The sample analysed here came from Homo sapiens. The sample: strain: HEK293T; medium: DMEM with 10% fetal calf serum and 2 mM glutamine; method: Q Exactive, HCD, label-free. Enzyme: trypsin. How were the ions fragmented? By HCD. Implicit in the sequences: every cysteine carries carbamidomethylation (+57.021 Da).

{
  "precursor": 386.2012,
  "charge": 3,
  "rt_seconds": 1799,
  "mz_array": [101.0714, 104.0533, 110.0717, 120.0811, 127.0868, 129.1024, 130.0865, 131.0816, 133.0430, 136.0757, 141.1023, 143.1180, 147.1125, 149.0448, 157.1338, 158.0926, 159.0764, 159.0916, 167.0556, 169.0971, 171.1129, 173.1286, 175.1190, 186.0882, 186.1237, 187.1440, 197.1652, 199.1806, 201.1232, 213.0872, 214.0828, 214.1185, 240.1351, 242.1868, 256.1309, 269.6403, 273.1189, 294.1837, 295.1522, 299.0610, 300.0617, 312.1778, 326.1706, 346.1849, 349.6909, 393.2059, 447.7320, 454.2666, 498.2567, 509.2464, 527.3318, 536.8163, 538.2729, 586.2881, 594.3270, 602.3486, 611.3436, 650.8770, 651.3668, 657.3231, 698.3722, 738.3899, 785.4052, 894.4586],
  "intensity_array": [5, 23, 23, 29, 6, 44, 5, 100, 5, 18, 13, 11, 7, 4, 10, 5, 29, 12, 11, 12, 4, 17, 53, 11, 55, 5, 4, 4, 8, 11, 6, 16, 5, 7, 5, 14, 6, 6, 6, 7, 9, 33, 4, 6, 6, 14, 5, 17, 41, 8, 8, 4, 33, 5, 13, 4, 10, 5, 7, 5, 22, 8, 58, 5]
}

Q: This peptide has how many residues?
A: It has 10 residues.

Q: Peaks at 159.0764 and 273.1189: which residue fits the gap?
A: Gap of 114.0425 observed, consistent with residue mass 114.0429 for asparagine (N).

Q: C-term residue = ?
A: R, that is, arginine.

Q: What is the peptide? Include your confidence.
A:
1. SANVSSIWHR 99%

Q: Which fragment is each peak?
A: 175.1190 -> y1; 312.1778 -> y2; 498.2567 -> y3; 611.3436 -> y4; 698.3722 -> y5; 349.6909 -> y5(2+); 785.4052 -> y6; 393.2059 -> y6(2+); 159.0764 -> b2; 273.1189 -> b3; 158.0926 -> y1-17; 295.1522 -> y2-17; 131.0816 -> a2; 173.1286 -> int SI-28; 186.0882 -> int AN; 186.1237 -> int NV-28; 201.1232 -> int SI; 214.1185 -> int NV; 110.0717 -> imm. H; 159.0916 -> imm. W